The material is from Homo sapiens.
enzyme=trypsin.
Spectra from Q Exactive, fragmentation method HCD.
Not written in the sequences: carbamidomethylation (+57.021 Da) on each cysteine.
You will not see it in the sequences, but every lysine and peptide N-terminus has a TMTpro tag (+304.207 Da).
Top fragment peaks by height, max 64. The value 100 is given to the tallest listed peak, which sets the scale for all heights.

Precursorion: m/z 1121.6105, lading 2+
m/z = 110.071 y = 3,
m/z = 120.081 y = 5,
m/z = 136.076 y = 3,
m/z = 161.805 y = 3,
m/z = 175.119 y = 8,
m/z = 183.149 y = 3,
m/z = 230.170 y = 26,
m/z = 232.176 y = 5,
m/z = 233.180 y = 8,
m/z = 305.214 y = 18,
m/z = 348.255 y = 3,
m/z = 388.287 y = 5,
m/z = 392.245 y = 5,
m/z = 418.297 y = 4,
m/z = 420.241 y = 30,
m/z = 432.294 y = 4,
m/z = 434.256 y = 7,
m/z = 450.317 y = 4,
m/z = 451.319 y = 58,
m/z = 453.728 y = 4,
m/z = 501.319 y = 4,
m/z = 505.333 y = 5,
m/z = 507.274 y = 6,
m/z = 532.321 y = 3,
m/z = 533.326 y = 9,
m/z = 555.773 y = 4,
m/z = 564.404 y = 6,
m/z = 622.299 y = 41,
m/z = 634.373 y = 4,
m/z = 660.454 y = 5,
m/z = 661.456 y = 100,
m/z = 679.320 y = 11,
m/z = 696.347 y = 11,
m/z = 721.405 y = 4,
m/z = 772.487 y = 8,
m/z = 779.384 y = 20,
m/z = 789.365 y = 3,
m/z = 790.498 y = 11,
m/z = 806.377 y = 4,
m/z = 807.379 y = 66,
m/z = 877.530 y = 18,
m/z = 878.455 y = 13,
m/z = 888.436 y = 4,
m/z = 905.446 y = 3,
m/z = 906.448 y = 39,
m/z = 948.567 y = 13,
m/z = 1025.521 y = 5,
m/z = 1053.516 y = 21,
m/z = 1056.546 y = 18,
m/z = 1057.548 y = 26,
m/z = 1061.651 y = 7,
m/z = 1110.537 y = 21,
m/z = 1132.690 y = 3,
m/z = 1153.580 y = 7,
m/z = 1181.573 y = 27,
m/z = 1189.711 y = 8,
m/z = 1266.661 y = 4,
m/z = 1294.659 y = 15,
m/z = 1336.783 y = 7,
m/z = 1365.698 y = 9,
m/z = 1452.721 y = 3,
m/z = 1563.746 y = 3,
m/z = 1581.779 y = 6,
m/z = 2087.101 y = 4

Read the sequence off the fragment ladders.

Precursor m/z = 1121.6105, charge = 2+, neutral mass = 2241.206 Da.

y ladder (C-terminus first), start = water + proton (19.018):
y1 451.319: +432.301 = K(+304.21)
y2 564.404: +113.085 = L/I
y3 661.456: +97.052 = P
y4 790.498: +129.042 = E
y5 877.530: +87.032 = S
y6 948.567: +71.037 = A
y7 1061.651: +113.084 = L/I
y8 1132.690: +71.039 = A
y9 1189.711: +57.021 = G
y10 1336.783: +147.072 = F
From the end of the y ladder to the whole peptide (MH+): 905.43 = an unassigned stretch

Beginning at a proton (1.007), read the b ions from the N-terminus:
b1 420.241: +419.234 = D with the terminal +304.21
b2 507.274: +87.033 = S
b3 622.299: +115.025 = D
b4 679.320: +57.021 = G
b5 807.379: +128.059 = Q
b6 906.448: +99.069 = V
b7 1053.516: +147.068 = F
b8 1110.537: +57.021 = G
b9 1181.573: +71.036 = A
b10 1294.659: +113.086 = L/I
b11 1365.698: +71.039 = A
b12 1452.721: +87.023 = S
b13 1581.779: +129.058 = E
Beyond the last b ion, up to the whole peptide (MH+, less water): 642.42 = an unassigned stretch

For the matched peptide, DSDGQVFGALASEPLK, the calculated mass is 2241.214 Da. The masses do not tell L from I, so that choice is not read from the ladders.

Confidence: very high
Assignments: 120.081 (immonium F); 305.214 (whole tag); 392.245 (a1); 420.241 (b1); 451.319 (y1); 507.274 (b2); 564.404 (y2); 622.299 (b3); 661.456 (y3); 679.320 (b4); 772.487 (y4-18); 779.384 (a5); 789.365 (b5-18); 790.498 (y4); 807.379 (b5); 877.530 (y5); 878.455 (a6); 888.436 (b6-18); 906.448 (b6); 948.567 (y6); 1025.521 (a7); 1053.516 (b7); 1061.651 (y7); 1110.537 (b8); 1132.690 (y8); 1153.580 (a9); 1181.573 (b9); 1189.711 (y9); 1266.661 (a10); 1294.659 (b10); 1336.783 (y10); 1365.698 (b11); 1452.721 (b12); 1563.746 (b13-18); 1581.779 (b13)